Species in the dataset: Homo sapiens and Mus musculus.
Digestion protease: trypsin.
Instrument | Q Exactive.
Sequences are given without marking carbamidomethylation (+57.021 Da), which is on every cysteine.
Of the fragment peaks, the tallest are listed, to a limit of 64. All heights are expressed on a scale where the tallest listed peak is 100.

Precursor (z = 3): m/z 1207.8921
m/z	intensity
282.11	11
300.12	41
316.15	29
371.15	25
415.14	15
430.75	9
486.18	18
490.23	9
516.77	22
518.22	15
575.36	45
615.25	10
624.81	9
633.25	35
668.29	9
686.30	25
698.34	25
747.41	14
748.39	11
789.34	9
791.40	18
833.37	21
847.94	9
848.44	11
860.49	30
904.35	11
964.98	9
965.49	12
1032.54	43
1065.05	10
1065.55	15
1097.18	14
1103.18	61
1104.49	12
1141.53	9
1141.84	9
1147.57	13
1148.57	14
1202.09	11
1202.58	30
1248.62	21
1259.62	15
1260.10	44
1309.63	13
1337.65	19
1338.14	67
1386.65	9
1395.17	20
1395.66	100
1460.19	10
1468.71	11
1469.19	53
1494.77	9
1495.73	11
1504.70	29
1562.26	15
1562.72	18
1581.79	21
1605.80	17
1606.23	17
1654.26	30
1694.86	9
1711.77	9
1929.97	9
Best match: SLDPSDAFNGVDCN[Deamidated]SLSFLSVFTDGDLGDSGKRK, probability 75%
Measured neutral mass: 3620.654 Da
Fragment ions: y5 (575.36) | y7 (747.41) | y8 (860.49) | y8++ (430.75) | y10 (1032.54) | y10++ (516.77) | y11 (1147.57) | y12 (1248.62) | y12++ (624.81) | y13 (1395.66) | y13++ (698.34) | y14 (1494.77) | y15 (1581.79) | y15++ (791.40) | y16 (1694.86) | y16++ (847.94) | y18++ (964.98) | y20++ (1065.05) | y22++ (1202.58) | y23++ (1260.10) | y24++ (1309.63) | y25++ (1338.14) | y26++ (1395.17) | b3 (316.15) | b6 (615.25) | b7 (686.30) | b8 (833.37) | y26-NH3++ (1386.65) | y27-NH3++ (1460.19) | b7-H2O (668.29) | internal DPS-H2O (282.11) | internal DPS (300.12) | internal PSDA (371.15) | internal DPSD (415.14) | internal PSDAF (518.22) | y16++ iso1 (848.44) | y18++ iso1 (965.49) | y20++ iso1 (1065.55) | y11 iso1 (1148.57)